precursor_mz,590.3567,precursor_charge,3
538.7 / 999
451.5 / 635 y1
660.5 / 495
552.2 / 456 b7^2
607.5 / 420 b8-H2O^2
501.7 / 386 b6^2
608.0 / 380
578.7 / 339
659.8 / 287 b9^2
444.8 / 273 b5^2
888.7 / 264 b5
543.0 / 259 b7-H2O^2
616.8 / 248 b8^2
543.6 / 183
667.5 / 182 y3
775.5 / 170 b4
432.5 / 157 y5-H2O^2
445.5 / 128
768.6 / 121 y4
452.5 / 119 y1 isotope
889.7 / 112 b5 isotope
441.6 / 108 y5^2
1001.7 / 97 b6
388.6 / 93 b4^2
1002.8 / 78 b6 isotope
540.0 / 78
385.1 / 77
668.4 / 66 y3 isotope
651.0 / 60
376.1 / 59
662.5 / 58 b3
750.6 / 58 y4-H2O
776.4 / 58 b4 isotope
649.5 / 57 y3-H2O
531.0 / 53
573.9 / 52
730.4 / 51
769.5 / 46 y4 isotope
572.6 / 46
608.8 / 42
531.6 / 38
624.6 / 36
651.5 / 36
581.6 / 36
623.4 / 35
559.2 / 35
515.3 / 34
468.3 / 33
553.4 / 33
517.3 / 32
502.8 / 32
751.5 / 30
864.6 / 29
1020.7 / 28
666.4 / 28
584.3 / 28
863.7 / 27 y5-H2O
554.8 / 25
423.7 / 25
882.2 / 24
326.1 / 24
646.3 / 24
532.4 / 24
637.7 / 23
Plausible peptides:
* [TMTpro]-VEELILTESK[TMTpro] 0.99
PTMs: a TMTpro tag on the N-terminus and a TMTpro tag on K10
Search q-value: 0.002
Protein: Apoptosis inhibitor 5 (Api5, O35841)
Organism: Mus musculus
Cleavage: one end was not made by the enzyme

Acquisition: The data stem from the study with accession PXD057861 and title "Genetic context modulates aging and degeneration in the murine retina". The origin of the sample is Mus musculus. The proteins had been digested by trypsin. MS instrument: Orbitrap Eclipse | fragmentation: CID. Low-resolution MS/MS; allow 0.5 m/z on fragment masses.